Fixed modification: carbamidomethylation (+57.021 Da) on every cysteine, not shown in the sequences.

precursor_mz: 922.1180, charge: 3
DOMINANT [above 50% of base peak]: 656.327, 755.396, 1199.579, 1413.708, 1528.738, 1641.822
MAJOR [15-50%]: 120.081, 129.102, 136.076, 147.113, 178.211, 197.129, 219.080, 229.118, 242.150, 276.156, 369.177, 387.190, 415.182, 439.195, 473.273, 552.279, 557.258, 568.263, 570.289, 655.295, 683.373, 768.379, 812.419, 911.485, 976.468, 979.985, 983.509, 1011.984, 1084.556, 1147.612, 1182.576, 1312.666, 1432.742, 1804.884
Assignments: y1 +K (147.113), y2 +E (276.156), y4 +YE (568.263), y5 +S (655.295), y6 +L (768.379), y8 +SK (983.509), y9 +T (1084.556), y10 +D (1199.579), y11 +I (1312.666), y12 +T (1413.708), y13 +D (1528.738), y14 +L (1641.822), y15 +Y (1804.884), y16 2+ +M(ox) (976.468), y17 2+ +A (1011.984), y20 2+ +IEV (1182.576), y1-H2O (129.102), y3-H2O (387.190), y14-H2O 2+ (812.419), y17-CH4SO 2+ (979.985), int AM(ox) (219.080), int EV (229.118), immonium Y (136.076)
Top candidate: (ac)-GSTLIEVAM(ox)YLDTIDTSKLSYEEK
Match probability: 99%
Competing matches: none
Elemental formula: C121H194N26O45S
Monoisotopic mass: 2763.3412 Da
Precursor error: -3.3 ppm
Cleavages seen: 16 of 23
Order not shown by the fragments: G1-L4, I5-V7, S17-K18, Y21-E22

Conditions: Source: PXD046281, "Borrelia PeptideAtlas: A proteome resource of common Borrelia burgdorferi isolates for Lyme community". The origin of the sample is Borreliella burgdorferi. Conditions of this sample: run type: fraction series; strain: B31-5A4; extract: total proteome, high pH reversed-phase fractionation; fraction: fraction 3.